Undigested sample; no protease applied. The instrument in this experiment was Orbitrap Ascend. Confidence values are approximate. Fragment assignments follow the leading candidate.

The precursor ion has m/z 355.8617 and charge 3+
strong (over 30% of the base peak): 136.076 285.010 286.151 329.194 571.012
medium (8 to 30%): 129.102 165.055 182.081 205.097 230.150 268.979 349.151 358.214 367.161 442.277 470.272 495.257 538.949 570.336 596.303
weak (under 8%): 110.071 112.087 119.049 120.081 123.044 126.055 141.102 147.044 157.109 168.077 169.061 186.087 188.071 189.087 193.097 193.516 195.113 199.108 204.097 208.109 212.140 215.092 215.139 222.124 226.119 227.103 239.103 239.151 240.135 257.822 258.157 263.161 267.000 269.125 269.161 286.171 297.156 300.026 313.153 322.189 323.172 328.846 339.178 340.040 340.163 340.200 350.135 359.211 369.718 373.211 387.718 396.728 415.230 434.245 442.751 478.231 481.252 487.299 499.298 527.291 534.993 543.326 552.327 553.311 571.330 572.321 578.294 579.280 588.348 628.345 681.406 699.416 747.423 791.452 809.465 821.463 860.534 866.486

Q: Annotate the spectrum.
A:
112.09: imm(R-NH3)
136.08: imm(Y)
182.08: y1
239.10: y2
258.16: a2
269.13: b2-NH3
286.15: b2
329.19: a3
339.18: b3-H2O
340.16: b3-NH3
349.15: y3-H2O
350.14: y3-NH3
367.16: y3
415.23: int(TKQG)
442.28: a4
442.75: b8²⁺
470.27: b4
478.23: y4-NH3
495.26: y4
553.31: b5-H2O
578.29: y5-H2O
579.28: y5-NH3
596.30: y5
681.41: b6-H2O
699.42: b6
809.47: b7-H2O
866.49: b8-H2O

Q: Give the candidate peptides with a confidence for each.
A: REALTKQGY
Probability correct: 0.99

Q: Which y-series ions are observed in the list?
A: y1, y2, y3, y4 and y5.